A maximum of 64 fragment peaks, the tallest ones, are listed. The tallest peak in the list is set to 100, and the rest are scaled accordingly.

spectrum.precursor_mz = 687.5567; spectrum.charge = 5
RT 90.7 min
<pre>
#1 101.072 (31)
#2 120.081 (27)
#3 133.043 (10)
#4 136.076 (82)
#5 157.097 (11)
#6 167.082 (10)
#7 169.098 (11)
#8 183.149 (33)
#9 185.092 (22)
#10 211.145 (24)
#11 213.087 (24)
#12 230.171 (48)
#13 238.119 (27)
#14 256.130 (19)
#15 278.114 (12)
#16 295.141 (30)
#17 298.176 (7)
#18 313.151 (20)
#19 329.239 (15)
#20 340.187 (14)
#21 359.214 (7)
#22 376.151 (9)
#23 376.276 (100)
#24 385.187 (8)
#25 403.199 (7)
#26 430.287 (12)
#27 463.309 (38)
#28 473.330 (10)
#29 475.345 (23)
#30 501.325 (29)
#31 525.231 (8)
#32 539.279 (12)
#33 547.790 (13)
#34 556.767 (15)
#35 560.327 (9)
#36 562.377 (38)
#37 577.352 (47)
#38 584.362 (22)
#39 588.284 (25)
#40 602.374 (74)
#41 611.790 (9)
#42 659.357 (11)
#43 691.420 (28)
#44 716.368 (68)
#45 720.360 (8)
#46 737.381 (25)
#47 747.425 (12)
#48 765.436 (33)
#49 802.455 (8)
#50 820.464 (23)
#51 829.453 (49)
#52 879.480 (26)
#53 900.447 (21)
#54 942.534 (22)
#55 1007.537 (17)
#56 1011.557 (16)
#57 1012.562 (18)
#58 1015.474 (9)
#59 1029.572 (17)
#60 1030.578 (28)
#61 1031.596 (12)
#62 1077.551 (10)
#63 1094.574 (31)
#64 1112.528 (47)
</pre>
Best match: [+229.1629]-VTATYNQSPASFLSSILPSQPDYC[+57.0215]NSK[+229.1629]
Certainty: very strong, 99%
Mods: a TMT 6/10/11-plex tag on the N-terminus, carbamidomethylation on C24 and a TMT 6/10/11-plex tag on K27; Calculated monoisotopic mass: 3432.7277 Da; Bond coverage: 15 of 26; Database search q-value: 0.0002; Source protein: Myotilin (Myot, Q9JIF9); Species: Mus musculus; Measured neutral mass: 3432.747 Da
Labelled peaks:
101.072: imm(Q)
120.081: imm(F)
133.043: imm(C(cam))
136.076: imm(Y)
157.097: int SP-CO
167.082: int SP-H2O
169.098: int PA
183.149: int LP-CO
185.092: int SP
211.145: int LP
213.087: int PD
230.171: whole tag
238.119: int SPA-H2O
256.130: int SPA
278.114: int YN
295.141: int QSP-H2O
298.176: int LPS
313.151: int QSP
329.239: b(1)
376.151: int PDY
376.276: y(1)
403.199: int PASF
430.287: b(2)
463.309: y(2)
473.330: a(3)
501.325: b(3)
525.231: int PSQPD
556.767: y(7)++
560.327: y(3)-NH3
577.352: y(3)
584.362: b(4)-H2O
602.374: b(4)
611.790: y(8)-H2O++
720.360: y(4)-NH3
737.381: y(4)
747.425: b(5)-H2O
765.436: b(5)
879.480: b(6)
900.447: y(5)
1007.537: b(7)
1015.474: y(6)
1077.551: b(8)-NH3
1094.574: b(8)
1112.528: y(7)
Likely co-fragmented peptide: [+229.1629]-ELEDLLSPLEESVK[+229.1629], charge 3, m/z 687.06; its peaks: y(2) 475.345, y(3) 562.377, y(4) 691.420, b(4) 716.368, y(5) 820.464, b(5) 829.453, b(6) 942.534, b(7) 1029.572

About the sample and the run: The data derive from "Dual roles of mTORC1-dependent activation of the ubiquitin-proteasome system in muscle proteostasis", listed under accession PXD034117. Sample species: Mus musculus. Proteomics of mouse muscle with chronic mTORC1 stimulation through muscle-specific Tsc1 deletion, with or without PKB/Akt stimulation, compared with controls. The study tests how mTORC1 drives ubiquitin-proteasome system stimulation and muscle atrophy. The sample: material: skeletal muscle. Proteolytic enzyme: trypsin. MS/MS acquired on Q Exactive HF.